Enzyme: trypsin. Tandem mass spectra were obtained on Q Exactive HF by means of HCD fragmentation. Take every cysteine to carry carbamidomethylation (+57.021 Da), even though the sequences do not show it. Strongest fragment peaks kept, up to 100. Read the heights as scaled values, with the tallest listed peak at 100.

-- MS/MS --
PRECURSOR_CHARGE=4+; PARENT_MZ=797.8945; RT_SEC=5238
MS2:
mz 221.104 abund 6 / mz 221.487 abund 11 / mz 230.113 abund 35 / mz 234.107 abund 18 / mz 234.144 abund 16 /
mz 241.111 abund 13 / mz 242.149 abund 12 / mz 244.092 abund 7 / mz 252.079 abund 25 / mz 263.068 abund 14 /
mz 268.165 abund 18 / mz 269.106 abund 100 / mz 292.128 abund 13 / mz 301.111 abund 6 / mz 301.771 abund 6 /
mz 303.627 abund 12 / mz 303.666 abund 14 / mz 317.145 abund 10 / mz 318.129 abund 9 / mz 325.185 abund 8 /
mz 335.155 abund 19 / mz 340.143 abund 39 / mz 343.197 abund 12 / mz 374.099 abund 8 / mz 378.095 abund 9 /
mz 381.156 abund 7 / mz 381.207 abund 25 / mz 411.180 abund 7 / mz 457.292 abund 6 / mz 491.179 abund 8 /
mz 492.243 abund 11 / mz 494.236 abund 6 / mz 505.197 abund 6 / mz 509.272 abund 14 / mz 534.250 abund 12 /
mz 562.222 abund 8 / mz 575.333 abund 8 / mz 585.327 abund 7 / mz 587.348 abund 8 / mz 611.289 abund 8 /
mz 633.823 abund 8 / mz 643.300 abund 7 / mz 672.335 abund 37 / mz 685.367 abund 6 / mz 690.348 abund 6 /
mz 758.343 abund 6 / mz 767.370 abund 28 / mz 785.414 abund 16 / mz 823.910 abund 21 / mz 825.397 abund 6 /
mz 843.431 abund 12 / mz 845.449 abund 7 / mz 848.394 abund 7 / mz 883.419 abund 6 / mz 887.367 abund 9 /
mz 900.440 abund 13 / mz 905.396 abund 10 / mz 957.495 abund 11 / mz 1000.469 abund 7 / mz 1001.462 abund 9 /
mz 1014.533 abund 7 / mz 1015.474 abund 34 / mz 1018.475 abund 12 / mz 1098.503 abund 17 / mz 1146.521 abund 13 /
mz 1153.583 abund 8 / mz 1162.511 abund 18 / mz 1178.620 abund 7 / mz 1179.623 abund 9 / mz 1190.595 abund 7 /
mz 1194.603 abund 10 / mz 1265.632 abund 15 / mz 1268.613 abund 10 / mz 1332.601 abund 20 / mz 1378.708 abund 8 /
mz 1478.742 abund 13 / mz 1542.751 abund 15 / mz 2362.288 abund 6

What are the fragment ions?
- y2, 234.144
- y3, 381.207
- y4, 509.272
- y5, 672.335
- y6, 785.414
- y7, 900.440
- y8, 1015.474
- y9, 1162.511
- y11, 1332.601
- y13, 1542.751
- y17^2, 1018.475
- b2, 269.106
- b3, 340.143
- b4, 411.180
- b7, 843.431
- b11, 1153.583
- b14^2, 767.370
- b15^2, 823.910
- b18^2, 957.495
- y4-NH3, 492.243
- y7-NH3, 883.419
- y9-CH4SO, 1098.503
- y11-CH4SO, 1268.613
- y13-CH4SO, 1478.742
- a2, 241.111
- QD internal, 244.092
- M[Oxidation]D internal, 263.068
- PLG internal, 268.165
- YQ internal, 292.128
- M[Oxidation]DD internal, 378.095
- LM[Oxidation]DD internal, 491.179
- HQDL internal, 494.236

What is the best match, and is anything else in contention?
MHAAYIRPGGVHQDLPLGLM[Oxidation]DDIYQFSK
ID confidence: 99%

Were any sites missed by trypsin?
Zero.

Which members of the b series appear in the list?
b2, b3, b4, b7, b11, b14, b15 and b18.

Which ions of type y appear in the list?
y2, y3, y4, y5, y6, y7, y8, y9, y11, y13 and y17.

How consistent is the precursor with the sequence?
The calculated value is m/z 797.8969, and the resulting error is -3.0 ppm.